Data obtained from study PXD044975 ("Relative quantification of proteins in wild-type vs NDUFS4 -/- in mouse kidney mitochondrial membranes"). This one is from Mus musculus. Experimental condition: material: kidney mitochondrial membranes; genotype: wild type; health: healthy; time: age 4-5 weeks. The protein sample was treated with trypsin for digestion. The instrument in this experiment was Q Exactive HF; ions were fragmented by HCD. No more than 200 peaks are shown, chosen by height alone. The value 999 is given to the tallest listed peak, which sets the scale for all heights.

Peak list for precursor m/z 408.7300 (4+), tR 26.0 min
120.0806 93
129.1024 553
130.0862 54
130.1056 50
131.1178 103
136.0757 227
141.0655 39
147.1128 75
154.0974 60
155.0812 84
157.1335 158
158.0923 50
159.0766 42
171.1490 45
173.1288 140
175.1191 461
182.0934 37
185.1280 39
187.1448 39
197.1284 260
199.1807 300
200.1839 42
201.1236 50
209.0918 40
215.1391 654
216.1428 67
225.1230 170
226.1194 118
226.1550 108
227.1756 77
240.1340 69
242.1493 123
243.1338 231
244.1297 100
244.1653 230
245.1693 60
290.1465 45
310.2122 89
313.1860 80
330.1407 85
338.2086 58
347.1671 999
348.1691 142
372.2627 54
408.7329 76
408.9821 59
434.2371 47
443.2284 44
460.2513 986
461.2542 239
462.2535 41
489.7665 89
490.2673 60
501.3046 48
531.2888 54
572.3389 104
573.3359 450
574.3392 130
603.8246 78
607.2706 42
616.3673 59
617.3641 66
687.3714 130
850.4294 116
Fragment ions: 147.1128: y1 +K, 244.1653: y2 +P, 372.2627: y3 +K, 501.3046: y4 +E, 572.3389: y5 +A, 687.3714: y6 +N[+0.9840], 850.4294: y7 +Y, 489.7665: y8 2+ +K, 603.8246: y10 2+ +LD, 242.1493: b2 +IQ, 313.1860: b3 +A, 129.1024: y1-H2O, 130.0862: y1-NH3, 226.1550: y2-H2O, 225.1230: b2-NH3, 408.7329: precursor 4+, 136.0757: Imm-Y, 130.1056: y1-H2O M+1, 245.1693: y2 M+1, 408.9821: precursor 4+ M+1, 490.2673: y8 2+ M+1
Possible sequences:
  IQALLDKYN[+0.9840]AEKPK (secure, 99%)
Modified residues: deamidation on N9 | Molecular formula: C74H122N18O23 | Theoretical neutral mass: 1630.8930 Da | Bonds covered: 11 of 13 | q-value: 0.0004 | Observed mass: 1630.891 Da | Residues whose order the peaks leave open: I1-Q2, L5-D6